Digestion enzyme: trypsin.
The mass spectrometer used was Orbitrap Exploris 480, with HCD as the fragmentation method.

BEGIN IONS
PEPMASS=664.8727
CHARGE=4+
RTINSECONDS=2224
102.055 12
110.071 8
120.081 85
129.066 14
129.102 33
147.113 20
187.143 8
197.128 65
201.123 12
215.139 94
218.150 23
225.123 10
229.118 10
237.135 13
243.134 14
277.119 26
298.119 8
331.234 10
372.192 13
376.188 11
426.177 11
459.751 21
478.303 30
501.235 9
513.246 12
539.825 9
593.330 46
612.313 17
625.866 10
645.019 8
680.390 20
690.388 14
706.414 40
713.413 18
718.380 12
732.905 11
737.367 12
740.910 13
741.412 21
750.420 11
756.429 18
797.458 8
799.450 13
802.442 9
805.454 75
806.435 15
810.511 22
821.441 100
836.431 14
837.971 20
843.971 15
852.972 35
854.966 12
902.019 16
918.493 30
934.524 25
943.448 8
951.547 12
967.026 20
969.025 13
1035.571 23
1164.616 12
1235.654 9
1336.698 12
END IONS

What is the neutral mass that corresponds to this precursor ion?
The calculation (m/z − 1.00728) × 4 returns 2655.462 Da.

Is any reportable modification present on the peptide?
None to report.

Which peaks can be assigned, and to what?
147.113	y(1) +K
218.150	y(2) +A
331.234	y(3) +L
478.303	y(4) +F
593.330	y(5) +D
706.414	y(6) +L
821.441	y(7) +D
934.524	y(8) +L
1035.571	y(9) +T
1164.616	y(10) +E
1235.654	y(11) +A
1336.698	y(12) +T
732.905	y(13)++ +K
837.971	y(15)++ +PI
902.019	y(16)++ +K
951.547	y(17)++ +V
680.390	y(18)+++ +H
713.413	y(19)+++ +V
756.429	y(20)+++ +E
805.454	y(21)+++ +F
243.134	b(2) +EI
129.102	y(1)-H2O
201.123	y(2)-NH3
225.123	b(2)-H2O
372.192	b(3)-H2O
501.235	b(4)-H2O
737.367	b(6)-H2O
836.431	b(7)-H2O
802.442	b(14)-H2O++
852.972	b(15)-H2O++
967.026	b(17)-H2O++
102.055	a(1)
215.139	a(2)
229.118	int. EV
237.135	int. VH
277.119	int. FE
376.188	int. FEV
513.246	int. FEVH
110.071	immonium H
120.081	immonium F

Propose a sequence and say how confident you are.
  EIFEVHVKPIKTAETLDLDFLAK (99%)